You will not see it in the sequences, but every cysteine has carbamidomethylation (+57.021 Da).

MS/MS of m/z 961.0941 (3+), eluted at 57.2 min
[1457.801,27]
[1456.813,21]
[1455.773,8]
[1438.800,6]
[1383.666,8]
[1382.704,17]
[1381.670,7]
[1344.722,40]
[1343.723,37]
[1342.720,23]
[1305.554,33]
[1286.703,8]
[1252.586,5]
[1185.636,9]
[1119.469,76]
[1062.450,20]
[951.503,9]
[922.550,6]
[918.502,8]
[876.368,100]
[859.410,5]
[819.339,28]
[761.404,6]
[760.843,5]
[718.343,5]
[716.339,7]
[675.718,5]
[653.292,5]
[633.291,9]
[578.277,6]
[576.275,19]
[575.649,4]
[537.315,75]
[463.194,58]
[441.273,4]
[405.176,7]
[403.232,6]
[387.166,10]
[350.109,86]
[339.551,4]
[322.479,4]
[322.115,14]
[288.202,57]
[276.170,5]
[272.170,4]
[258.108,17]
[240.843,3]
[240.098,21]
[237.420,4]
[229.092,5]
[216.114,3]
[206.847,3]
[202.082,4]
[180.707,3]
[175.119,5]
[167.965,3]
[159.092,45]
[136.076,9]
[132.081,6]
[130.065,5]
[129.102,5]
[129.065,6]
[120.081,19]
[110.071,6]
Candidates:
- EQFFKVNGFSNNYWGWGGEDDDLR at M+1 [85%]
- something unlisted [15%]
PTMs: none | Formula: C131H174N34O41 | Share of listed intensity explained: 50% | Bonds covered: 11 of 23 | Protein match: Beta-1,4-galactosyltransferase 4 (B4GALT4, O60513) | Protein's organism: Homo sapiens
Matched peaks:
[1457.801,27] <none>
[1456.813,21] <none>
[1455.773,8] <none>
[1438.800,6] <none>
[1383.666,8] <none>
[1382.704,17] <none>
[1381.670,7] <none>
[1344.722,40] <none>
[1343.723,37] <none>
[1342.720,23] <none>
[1305.554,33] <y11>
[1286.703,8] <none>
[1252.586,5] <none>
[1185.636,9] <none>
[1119.469,76] <y10>
[1062.450,20] <y9>
[951.503,9] <none>
[922.550,6] <none>
[918.502,8] <none>
[876.368,100] <y8>
[859.410,5] <none>
[819.339,28] <y7>
[761.404,6] <b6-H2O>
[760.843,5] <none>
[718.343,5] <none>
[716.339,7] <none>
[675.718,5] <none>
[653.292,5] <none>
[633.291,9] <y5>
[578.277,6] <none>
[576.275,19] <none>
[575.649,4] <none>
[537.315,75] <none>
[463.194,58] <internal FSNN>
[441.273,4] <none>
[405.176,7] <b3>
[403.232,6] <y3>
[387.166,10] <b3-H2O>
[350.109,86] <none>
[339.551,4] <none>
[322.479,4] <none>
[322.115,14] <none>
[288.202,57] <y2>
[276.170,5] <internal FK>
[272.170,4] <none>
[258.108,17] <b2>
[240.843,3] <none>
[240.098,21] <b2-H2O>
[237.420,4] <none>
[229.092,5] <internal NN>
[216.114,3] <none>
[206.847,3] <none>
[202.082,4] <internal SN>
[180.707,3] <none>
[175.119,5] <y1>
[167.965,3] <none>
[159.092,45] <imm(W)>
[136.076,9] <imm(Y)>
[132.081,6] <none>
[130.065,5] <none>
[129.102,5] <none>
[129.065,6] <none>
[120.081,19] <imm(F)>
[110.071,6] <none>

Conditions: The sample material stems from Homo sapiens. The protease here was trypsin. Fragmentation technique: HCD.